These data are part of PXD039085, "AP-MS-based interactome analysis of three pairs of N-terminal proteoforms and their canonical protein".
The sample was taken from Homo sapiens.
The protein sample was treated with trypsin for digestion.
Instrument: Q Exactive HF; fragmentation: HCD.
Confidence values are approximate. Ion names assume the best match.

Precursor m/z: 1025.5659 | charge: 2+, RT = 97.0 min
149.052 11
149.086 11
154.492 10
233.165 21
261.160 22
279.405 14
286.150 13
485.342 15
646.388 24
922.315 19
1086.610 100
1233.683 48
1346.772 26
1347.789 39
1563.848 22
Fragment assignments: 646.388 [y6+]; 1086.610 [y10+]; 1233.683 [y11+]; 1346.772 [y12+]; 261.160 [b2+]; 233.165 [a2+]
Match: LFVQSEIFPLETPAFAIK - 0.90
Modified residues: none; Calculated mass: 2049.1187 Da; Cleavages seen: 5 of 17; Protein: GMP synthase [glutamine-hydrolyzing] (GMPS, P49915); Location: 48-65; Taxon: Homo sapiens; Precursor neutral mass: 2049.117 Da; Termini: one end was not made by the enzyme; Order not shown by the fragments: L1-F2, V3-E6, P9-T12, P13-K18